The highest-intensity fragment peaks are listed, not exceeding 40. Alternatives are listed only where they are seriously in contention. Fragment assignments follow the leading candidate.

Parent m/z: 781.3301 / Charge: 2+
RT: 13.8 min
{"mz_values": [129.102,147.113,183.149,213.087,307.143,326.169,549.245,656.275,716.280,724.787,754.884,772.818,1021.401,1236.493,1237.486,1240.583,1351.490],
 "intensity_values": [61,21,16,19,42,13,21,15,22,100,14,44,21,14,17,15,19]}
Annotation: y1 +K at 147.113, y2 +C(cam) at 307.143, y4 +NQ at 549.245, y8 at 1021.401, y10 +SQ at 1236.493, y12²⁺ +PD at 724.787, b3 +LPD at 326.169, y1-H2O at 129.102, y12-NH3²⁺ at 716.280, a2 at 183.149, prec-NH3²⁺ at 772.818, int PD at 213.087, y10 13C at 1237.486
Rank 1: LPDSQDNQDNQC(cam)K
Certainty: very strong, 99%
Close rivals: none close
Modified residues: carbamidomethylation on C12; Elemental formula: C60H96N20O27S; Calculated monoisotopic mass: 1560.6474 Da; Backbone bonds with an ion: 6 of 12; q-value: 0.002; Stretches of unproven order: P2-D3, S4-Q5, D6-D9, N10-Q11

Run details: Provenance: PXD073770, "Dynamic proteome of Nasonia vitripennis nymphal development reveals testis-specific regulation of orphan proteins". The sample material stems from Nasonia vitripennis. enzyme=trypsin. Acquisition was done on Q Exactive HF.